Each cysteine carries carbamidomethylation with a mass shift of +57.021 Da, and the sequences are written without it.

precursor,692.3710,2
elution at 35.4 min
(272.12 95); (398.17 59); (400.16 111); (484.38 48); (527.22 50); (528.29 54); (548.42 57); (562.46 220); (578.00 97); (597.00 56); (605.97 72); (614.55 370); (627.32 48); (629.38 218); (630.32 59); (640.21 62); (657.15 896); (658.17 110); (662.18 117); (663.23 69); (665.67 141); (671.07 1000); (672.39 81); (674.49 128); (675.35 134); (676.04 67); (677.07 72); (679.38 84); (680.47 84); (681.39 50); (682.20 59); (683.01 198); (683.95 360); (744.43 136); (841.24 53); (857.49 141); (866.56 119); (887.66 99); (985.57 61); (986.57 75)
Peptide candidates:
#1 (carb)-INQQLDTKQPR - 0.85
Modifications: carbamylation on the N-terminus; Formula: C57H98N20O20; Theoretical neutral mass: 1382.7266 Da; Precursor error: +0.6 ppm; Cleavages seen: 8 of 10; Order not fixed by the main ion series: N2-Q3, P10-R11
Peaks accounted for:
272.12 y2 +PR
400.16 y3 +Q
528.29 y4 +K
629.38 y5 +T
744.43 y6 +D
857.49 y7 +L
985.57 y8 +Q
614.55 y10++ +NQ
527.22 b4
640.21 b5 +L
630.32 y5 13C

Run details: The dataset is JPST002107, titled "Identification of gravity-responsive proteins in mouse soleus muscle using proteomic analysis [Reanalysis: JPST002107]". The biological material was derived from Mus musculus. Experimental condition: strain: C57BL/6J; material: soleus muscle; treatment: hindlimb unloading. The digesting enzyme was trypsin. Instrument for these spectra: LTQ Orbitrap Elite. Fragment tolerance: 0.5 m/z.